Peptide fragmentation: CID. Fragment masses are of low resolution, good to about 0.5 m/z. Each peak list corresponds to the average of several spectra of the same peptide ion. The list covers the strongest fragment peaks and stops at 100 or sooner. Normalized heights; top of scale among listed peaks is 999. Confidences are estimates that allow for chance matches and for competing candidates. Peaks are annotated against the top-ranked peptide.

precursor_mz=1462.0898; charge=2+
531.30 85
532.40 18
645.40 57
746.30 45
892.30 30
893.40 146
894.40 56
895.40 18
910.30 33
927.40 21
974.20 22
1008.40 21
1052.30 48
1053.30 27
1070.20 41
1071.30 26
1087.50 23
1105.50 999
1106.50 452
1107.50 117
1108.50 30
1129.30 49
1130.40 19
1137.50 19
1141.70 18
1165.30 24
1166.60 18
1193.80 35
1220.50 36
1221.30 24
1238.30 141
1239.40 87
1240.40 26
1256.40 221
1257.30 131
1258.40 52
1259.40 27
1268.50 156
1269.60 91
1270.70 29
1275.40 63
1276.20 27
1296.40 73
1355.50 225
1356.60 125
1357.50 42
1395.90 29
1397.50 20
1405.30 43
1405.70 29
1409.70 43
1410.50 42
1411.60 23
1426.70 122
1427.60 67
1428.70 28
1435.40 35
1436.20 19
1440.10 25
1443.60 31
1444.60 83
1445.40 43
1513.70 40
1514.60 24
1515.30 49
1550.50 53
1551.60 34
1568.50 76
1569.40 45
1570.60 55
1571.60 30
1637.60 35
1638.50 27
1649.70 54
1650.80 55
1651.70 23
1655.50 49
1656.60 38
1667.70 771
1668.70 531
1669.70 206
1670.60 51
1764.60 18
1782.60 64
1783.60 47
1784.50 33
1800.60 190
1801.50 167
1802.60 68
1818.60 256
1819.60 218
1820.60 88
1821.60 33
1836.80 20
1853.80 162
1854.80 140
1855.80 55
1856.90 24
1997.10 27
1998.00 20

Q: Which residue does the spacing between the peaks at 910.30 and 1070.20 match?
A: Gap 159.90: cysteine (C) with carbamidomethylation, residue mass 160.03.

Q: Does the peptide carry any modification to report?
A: Yes. On the peptide: carbamidomethylation on C9.

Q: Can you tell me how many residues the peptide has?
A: Peptide length = 25 residues.

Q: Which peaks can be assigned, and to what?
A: y4 (531.30) | y5 +N (645.40) | y6 +T (746.30) | y7 +F (893.40) | y8 +D (1008.40) | y9 +P (1105.50) | y10 +Y (1268.50) | y11 +S (1355.50) | y12 +A (1426.70) | y13 +S (1513.70) | y14 +G (1570.60) | y15 +P (1667.70) | y16 +W (1853.80) | y16++ (927.40) | b8 (910.30) | b9 +C[+57.0215] (1070.20) | b10 +W (1256.40) | b12 +PG (1410.50) | b14 +SA (1568.50) | b15 +S (1655.50) | b16 +Y (1818.60) | y9-H2O (1087.50) | y15-H2O (1649.70) | y16-NH3 (1836.80) | b8-H2O (892.30) | b9-H2O (1052.30) | b10-H2O (1238.30) | b14-H2O (1550.50) | b15-H2O (1637.60) | b16-H2O (1800.60) | y4 isotope (532.40) | y7 isotope (894.40) | b9 isotope (1071.30) | y9 isotope (1106.50) | b10-H2O isotope (1239.40) | b10 isotope (1257.30) | y10 isotope (1269.60) | y11 isotope (1356.60) | b12 isotope (1411.60) | y12 isotope (1427.60) | y13 isotope (1514.60) | b14-H2O isotope (1551.60) | b14 isotope (1569.40) | y14 isotope (1571.60) | b15-H2O isotope (1638.50) | y15-H2O isotope (1650.80) | b15 isotope (1656.60) | y15 isotope (1668.70) | b16-H2O isotope (1801.50) | b16 isotope (1819.60) | y16 isotope (1854.80)

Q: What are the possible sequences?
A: DGSDYEGWC[+57.0215]WPGSASYPDFTNPQMR (prob. 0.99)

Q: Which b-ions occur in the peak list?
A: b8, b9, b10, b12, b14, b15 and b16.

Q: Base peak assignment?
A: m/z 1105.50: y9, the last 9 residues (PDFTNPQMR), charge 1+.

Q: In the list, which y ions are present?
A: y4, y5, y6, y7, y8, y9, y10, y11, y12, y13, y14, y15 and y16.

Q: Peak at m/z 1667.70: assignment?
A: For m/z 1667.70, the assignment is y15: the last 15 residues (PGSASYPDFTNPQMR), charge 1+.